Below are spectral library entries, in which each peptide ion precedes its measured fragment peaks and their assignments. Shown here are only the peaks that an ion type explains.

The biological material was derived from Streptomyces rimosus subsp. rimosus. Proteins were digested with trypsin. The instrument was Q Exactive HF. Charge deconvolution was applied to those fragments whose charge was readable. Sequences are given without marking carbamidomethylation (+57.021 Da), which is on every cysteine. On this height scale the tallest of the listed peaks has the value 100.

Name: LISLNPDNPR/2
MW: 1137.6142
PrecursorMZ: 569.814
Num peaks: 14
86.097 100 imm(L/I)
173.129 15 int(IS-CO)
175.120 14 y1
199.181 50 a2
201.124 14 int(IS)
227.176 20 b2
296.197 17 b3-H2O
314.208 13 b3
409.284 2 b4-H2O
712.339 51 y6
825.424 22 y7
895.438 3 y8-NH3
912.456 91 y8
1025.536 5 y9
How sure: almost certain

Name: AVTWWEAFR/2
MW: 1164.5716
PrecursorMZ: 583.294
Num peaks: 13
84.045 27 imm(E-H2O)
102.056 29 imm(E)
120.081 69 imm(F)
143.118 84 a2
158.093 18 y1-NH3
159.092 65 imm(W)
171.113 59 b2
175.120 68 y1
254.151 20 b3-H2O
522.271 23 y4
708.347 100 y5
894.424 31 y6
995.478 56 y7
How sure: almost certain

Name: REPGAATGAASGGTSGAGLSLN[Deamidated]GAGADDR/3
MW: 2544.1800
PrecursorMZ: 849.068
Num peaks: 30
175.120 23 y1
286.152 16 b2
290.147 34 y2
406.208 8 b9++
533.239 13 y5
582.303 11 b6
661.292 84 y7
683.351 8 b7
691.327 8 b17-H2O++
728.850 8 b18++
740.371 15 b8
776.318 100 y8
811.408 33 b9
854.448 10 a10
882.446 36 b10
889.404 42 y9
958.430 9 y10-H2O
969.480 20 b11
976.436 87 y10
1008.494 7 b12-H2O
1026.504 11 b12
1083.517 19 b13
1089.523 15 y11
1146.542 49 y12
1271.603 7 b15
1274.609 11 y14
1310.618 20 b16-H2O
1361.635 8 y15
1399.661 12 b17
1456.684 8 b18
How sure: almost certain

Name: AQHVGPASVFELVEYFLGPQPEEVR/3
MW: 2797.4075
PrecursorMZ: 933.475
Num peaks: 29
226.119 5 int(PQ)
229.119 6 int(VE)
274.188 7 y2
277.119 7 int(FE)
283.143 5 int(GPQ)
390.203 5 int(FEL)
403.232 3 y3
436.229 4 b4
612.302 5 y5-NH3
618.823 8 b12++
629.328 25 y5
661.344 3 b7
829.431 4 b9-H2O
847.445 7 b9
854.438 55 y7
894.438 5 y8-NH3
911.460 100 y8
994.522 4 b10
1024.547 33 y9
1123.557 24 b11
1171.616 17 y10
1218.631 4 b12-H2O
1236.643 14 b12
1334.673 9 y11
1335.708 6 b13
1463.723 6 y12
1464.745 21 b14
1562.784 4 y13
1627.817 3 b15
How sure: almost certain